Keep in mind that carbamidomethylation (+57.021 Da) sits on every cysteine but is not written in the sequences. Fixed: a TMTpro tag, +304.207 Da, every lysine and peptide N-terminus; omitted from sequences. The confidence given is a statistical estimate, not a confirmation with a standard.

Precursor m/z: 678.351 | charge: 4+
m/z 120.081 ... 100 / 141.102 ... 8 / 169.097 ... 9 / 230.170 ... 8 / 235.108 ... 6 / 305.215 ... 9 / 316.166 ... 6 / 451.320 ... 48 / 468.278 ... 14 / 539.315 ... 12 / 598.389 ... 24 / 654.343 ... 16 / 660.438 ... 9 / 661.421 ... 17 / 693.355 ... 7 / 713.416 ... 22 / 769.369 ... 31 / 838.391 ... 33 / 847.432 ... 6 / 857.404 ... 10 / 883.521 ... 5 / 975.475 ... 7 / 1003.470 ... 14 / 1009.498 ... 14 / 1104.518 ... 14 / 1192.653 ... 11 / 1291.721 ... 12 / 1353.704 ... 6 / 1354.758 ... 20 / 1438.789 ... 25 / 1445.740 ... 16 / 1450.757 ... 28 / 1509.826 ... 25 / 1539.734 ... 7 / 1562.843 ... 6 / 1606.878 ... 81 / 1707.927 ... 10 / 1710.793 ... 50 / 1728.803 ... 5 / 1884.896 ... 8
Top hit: none found
Observed mass: 2709.375 Da

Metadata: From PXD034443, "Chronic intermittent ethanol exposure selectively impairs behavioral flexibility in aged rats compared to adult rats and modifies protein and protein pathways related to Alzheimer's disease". The sample under study is from Rattus norvegicus. Protease for the digest: trypsin. Measurements were performed with Q Exactive HF as the instrument.